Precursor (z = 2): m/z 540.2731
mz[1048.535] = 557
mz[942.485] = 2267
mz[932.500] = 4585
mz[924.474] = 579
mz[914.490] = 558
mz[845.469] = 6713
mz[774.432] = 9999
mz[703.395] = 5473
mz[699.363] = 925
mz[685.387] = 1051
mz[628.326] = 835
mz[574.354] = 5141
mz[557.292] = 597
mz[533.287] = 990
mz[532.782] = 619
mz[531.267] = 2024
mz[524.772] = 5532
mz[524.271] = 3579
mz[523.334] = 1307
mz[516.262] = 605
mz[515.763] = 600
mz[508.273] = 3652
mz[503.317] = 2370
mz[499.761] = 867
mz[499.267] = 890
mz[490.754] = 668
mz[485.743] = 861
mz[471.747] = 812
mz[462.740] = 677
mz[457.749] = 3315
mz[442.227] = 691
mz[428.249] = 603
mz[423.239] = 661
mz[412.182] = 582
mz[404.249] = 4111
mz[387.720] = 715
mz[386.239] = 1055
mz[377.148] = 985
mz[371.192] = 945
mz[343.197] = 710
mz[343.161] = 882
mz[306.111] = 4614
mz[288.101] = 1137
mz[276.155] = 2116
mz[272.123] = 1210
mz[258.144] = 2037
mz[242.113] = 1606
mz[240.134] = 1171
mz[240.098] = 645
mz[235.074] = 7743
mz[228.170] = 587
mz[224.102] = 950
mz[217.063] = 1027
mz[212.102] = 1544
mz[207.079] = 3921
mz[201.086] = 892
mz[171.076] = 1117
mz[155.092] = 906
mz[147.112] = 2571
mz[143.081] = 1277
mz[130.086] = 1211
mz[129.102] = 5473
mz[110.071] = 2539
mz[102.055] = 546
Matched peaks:
y7	774.432
b2	235.074
y8	845.469
y1-H2O	129.102
y6	703.395
y5	574.354
b3	306.111
y9	932.500
y3	404.249
a2	207.079
precursor-CH4SO^2	508.273
y9-H2O^2	457.749
y1	147.112
y4	503.317
y2	276.155
y2-H2O	258.144
precursor-H2O^2	531.267
b3-CH4SO	242.113
internal AA	143.081
y1-NH3	130.086
internal AAE	272.123
b3-H2O	288.101
b2-CH4SO	171.076
y3-H2O	386.239
y6-H2O	685.387
b2-H2O	217.063
b4	377.148
internal AEAV	371.192
internal AE	201.086
internal AAEA	343.161
y7^2	387.720
y6-H2O^2	343.197
y8^2	423.239
internal EAVK	428.249
internal VK	228.170
y9-H2O	914.490
imm E	102.055
Call: M(ox)SAAEAVKEK
Confidence: very strong
Alternative assignments: n/a
Modifications: oxidation on M1
Intensity explained: 74%
Bonds covered: 9 of 9
Organism: Homo sapiens
Measured neutral mass: 1078.532 Da
Order not shown by the fragments: none

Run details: Sample: Homo sapiens. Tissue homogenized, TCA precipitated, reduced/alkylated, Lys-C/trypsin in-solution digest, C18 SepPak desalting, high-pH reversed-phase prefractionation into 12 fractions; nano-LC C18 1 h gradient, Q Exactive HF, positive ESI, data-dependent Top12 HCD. The sample: material: right atrium biopsy; clinical group: mitral valve regurgitation; fraction: 12. Digestion: trypsin. The method of fragmentation was HCD.